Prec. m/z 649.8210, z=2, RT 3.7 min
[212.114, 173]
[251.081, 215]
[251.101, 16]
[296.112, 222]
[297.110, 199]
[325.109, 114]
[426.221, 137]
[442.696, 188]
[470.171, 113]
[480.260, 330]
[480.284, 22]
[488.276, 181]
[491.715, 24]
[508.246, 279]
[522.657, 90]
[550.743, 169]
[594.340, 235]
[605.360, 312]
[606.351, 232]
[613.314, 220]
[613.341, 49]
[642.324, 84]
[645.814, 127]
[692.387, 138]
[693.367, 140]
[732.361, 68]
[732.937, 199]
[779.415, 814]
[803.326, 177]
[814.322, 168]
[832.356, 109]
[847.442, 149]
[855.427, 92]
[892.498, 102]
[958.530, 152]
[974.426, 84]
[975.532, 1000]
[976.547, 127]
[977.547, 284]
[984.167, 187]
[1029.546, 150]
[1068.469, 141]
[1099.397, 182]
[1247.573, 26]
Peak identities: y5+ = 605.360 | y6+ = 692.387 | y7+ = 779.415 | y9+ = 975.532 | y9++ = 488.276 | b9++ = 508.246 | y9-NH3+ = 958.530 | a2+ = 296.112
Best match: C[+57.0215]YPVSSHLAHK (99%)
Modifications: carbamidomethylation on C1
Molecular formula: C57H87N17O16S
Calculated monoisotopic mass: 1297.6237 Da
Matched intensity: 38%
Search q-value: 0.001
Protein's organism: Mus musculus
Precursor neutral mass: 1297.627 Da
Residues the ladder does not order: C1-Y2, P3-V4, H7-A9, H10-K11

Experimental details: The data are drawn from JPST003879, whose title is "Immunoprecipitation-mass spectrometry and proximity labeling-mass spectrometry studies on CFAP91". The sample material stems from Mus musculus. The digest was prepared with trypsin.